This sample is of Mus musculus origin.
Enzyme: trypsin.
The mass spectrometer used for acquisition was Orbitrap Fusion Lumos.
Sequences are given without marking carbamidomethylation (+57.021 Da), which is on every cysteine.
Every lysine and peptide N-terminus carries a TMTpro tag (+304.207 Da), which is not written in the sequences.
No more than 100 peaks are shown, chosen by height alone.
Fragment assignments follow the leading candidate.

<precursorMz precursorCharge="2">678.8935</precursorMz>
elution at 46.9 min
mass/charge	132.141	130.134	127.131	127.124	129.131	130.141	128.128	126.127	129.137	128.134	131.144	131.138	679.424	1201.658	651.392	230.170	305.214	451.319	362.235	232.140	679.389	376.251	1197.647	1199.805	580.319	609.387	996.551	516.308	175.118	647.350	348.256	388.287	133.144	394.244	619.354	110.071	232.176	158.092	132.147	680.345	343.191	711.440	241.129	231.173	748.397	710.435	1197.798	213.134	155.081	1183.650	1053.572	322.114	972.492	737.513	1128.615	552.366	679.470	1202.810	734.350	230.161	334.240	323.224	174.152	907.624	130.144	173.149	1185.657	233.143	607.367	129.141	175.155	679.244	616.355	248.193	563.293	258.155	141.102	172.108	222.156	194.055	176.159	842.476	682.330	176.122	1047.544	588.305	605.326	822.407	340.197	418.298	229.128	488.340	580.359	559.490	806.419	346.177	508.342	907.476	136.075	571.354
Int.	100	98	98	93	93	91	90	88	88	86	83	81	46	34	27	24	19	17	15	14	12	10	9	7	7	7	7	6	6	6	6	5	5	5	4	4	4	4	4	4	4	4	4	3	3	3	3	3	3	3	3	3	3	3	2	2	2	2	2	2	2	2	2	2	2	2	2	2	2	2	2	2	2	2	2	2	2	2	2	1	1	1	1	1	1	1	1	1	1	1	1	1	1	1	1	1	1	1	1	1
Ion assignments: 451.319 (y1), 552.366 (y2), 609.387 (y3), 710.435 (y4), 362.235 (b1), 516.308 (b3), 647.350 (b4), 748.397 (b5), 334.240 (a1), 619.354 (a4), 305.214 (cleaved tag), 126.127 (reporter ion), 127.124 (reporter ion), 127.131 (reporter ion), 128.128 (reporter ion), 128.134 (reporter ion), 129.131 (reporter ion), 129.137 (reporter ion), 129.141 (reporter ion), 130.134 (reporter ion), 130.141 (reporter ion), 130.144 (reporter ion), 131.138 (reporter ion), 131.144 (reporter ion), 132.141 (reporter ion), 132.147 (reporter ion), 133.144 (reporter ion)
Assignment: GPGMTGTK (almost certain, 98%)
PTMs: only the fixed ones
Elemental formula: C46[13C]14H103N11[15N]4O17S
Calculated monoisotopic mass: 1355.7728 Da
Mass error: -0.3 ppm
Explained intensity: 78%
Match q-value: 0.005
Source protein: RNA-binding protein 10 (Rbm10, Q99KG3)
Residues: 464-471
Stretches of unproven order: P2-G3